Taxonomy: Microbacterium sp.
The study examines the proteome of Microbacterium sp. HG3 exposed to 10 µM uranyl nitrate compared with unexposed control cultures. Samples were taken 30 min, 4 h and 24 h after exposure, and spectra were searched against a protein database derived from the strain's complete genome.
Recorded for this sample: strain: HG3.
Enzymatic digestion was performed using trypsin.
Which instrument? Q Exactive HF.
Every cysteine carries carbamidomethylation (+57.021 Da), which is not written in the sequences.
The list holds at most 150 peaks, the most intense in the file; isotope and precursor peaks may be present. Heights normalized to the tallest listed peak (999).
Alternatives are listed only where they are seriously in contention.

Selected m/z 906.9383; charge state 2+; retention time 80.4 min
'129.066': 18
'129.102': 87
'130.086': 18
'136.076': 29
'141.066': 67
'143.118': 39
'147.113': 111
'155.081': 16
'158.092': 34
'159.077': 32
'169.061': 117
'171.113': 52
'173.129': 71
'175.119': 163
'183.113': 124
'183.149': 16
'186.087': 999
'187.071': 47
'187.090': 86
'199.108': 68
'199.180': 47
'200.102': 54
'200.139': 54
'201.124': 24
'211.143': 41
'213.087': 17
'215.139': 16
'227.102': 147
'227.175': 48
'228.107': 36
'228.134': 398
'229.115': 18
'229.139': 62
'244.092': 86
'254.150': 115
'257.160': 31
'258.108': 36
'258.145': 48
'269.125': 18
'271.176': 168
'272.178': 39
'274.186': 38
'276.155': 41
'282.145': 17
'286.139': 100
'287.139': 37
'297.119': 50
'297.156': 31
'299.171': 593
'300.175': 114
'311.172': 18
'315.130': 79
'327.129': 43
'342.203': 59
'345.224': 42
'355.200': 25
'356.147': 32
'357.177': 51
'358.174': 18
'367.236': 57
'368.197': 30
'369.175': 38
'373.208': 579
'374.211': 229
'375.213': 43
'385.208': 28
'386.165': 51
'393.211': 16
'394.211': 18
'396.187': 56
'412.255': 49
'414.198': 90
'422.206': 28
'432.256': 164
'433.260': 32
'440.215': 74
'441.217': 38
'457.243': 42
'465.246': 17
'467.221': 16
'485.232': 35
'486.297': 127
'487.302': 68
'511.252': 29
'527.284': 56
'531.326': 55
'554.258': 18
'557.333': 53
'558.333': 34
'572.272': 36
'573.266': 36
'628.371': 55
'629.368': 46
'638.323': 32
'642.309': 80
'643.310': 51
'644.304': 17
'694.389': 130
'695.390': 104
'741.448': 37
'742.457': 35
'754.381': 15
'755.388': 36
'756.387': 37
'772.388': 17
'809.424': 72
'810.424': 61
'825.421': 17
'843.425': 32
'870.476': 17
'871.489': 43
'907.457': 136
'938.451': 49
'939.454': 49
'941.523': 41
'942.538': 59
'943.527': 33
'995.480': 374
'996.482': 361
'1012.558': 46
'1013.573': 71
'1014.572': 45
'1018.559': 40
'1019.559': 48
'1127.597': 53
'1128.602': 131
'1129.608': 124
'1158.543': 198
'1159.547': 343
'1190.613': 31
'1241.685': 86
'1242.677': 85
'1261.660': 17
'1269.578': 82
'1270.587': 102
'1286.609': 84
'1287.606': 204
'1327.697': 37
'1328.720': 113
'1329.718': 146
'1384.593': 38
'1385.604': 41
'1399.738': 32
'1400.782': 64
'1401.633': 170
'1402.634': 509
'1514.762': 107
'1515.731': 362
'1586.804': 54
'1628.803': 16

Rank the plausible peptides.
{"ANILDQYGEDYVSAVR": "firm, 99%"}

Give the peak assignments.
{"175.12": "y1", "274.19": "y2", "345.22": "y3", "432.26": "y4", "531.33": "y5", "694.39": "y6", "809.42": "y7", "938.45": "y8", "995.48": "y9", "1158.54": "y10", "1286.61": "y11", "1401.63": "y12", "186.09": "b2", "299.17": "b3", "412.26": "b4", "527.28": "b5", "257.16": "y2-NH3", "1269.58": "y11-NH3", "1384.59": "y12-NH3", "169.06": "b2-NH3", "282.15": "b3-NH3", "638.32": "b6-NH3", "158.09": "a2", "271.18": "a3", "258.15": "VSA internal", "342.20": "ILD internal", "357.18": "LDQ internal", "136.08": "Y immonium", "187.09": "b2 M+1", "272.18": "a3 M+1", "300.18": "b3 M+1", "433.26": "y4 M+1", "695.39": "y6 M+1", "810.42": "y7 M+1", "939.45": "y8 M+1", "996.48": "y9 M+1", "1270.59": "y11-NH3 M+1", "1385.60": "y12-NH3 M+1"}

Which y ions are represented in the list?
y1, y2, y3, y4, y5, y6, y7, y8, y9, y10, y11 and y12.

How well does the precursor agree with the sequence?
m/z (calc) = 906.9418; error = -3.8 ppm.